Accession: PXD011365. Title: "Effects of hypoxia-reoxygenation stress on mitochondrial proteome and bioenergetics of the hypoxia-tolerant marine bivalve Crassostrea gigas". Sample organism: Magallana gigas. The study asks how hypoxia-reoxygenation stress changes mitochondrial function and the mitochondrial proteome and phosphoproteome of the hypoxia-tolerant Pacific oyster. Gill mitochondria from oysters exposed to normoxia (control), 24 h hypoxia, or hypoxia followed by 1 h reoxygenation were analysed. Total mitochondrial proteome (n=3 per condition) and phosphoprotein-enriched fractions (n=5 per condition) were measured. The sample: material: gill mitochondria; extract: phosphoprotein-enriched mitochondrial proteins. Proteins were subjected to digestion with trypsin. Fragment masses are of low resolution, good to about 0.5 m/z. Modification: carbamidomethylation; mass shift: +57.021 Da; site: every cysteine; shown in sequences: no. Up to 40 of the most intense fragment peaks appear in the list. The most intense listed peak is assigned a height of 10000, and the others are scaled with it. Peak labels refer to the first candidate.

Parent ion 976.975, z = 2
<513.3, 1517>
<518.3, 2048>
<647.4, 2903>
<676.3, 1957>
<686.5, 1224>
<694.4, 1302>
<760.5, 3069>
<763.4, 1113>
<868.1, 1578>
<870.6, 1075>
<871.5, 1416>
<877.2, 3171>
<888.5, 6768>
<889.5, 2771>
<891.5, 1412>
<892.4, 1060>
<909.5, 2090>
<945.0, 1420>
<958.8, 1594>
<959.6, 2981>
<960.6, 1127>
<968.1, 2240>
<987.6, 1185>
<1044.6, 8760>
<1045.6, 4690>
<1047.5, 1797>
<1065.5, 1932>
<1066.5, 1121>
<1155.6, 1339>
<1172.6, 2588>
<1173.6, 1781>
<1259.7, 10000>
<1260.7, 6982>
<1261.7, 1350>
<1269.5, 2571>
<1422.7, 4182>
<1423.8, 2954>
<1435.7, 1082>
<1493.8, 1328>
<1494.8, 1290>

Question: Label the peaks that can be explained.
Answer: 513.3 -> b6-H2O, 518.3 -> y4, 647.4 -> y5, 676.3 -> b7-H2O, 694.4 -> b7, 760.5 -> y6, 763.4 -> b8-H2O, 868.1 -> y16-H2O^2, 870.6 -> y7-H2O, 871.5 -> y7-NH3, 877.2 -> y16^2, 888.5 -> y7, 889.5 -> y7 iso1, 891.5 -> b9-H2O, 909.5 -> b9, 968.1 -> parent-H2O^2, 987.6 -> y8, 1044.6 -> y9, 1045.6 -> y9 iso1, 1047.5 -> b11-H2O, 1065.5 -> b11, 1066.5 -> b11 iso1, 1155.6 -> y10-NH3, 1172.6 -> y10, 1173.6 -> y10 iso1, 1259.7 -> y11, 1260.7 -> y11 iso1, 1422.7 -> y12, 1423.8 -> y12 iso1, 1435.7 -> b14, 1493.8 -> y13, 1494.8 -> y13 iso1

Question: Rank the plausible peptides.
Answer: SLGSDAYSQGVQLEELEK
Estimated confidence: 99%

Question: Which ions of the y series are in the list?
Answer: y4, y5, y6, y7, y8, y9, y10, y11, y12, y13 and y16.

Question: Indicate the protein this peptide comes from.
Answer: Bullous pemphigoid antigen 1, isoforms 1/2/3/4 (CGI_10005879, K1PNP9), residues 6846 to 6863.

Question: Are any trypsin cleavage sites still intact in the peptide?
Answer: Zero.

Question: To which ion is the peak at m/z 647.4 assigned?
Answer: m/z 647.4 is labelled y5, which refers to the last 5 residues (EELEK), charge 1+.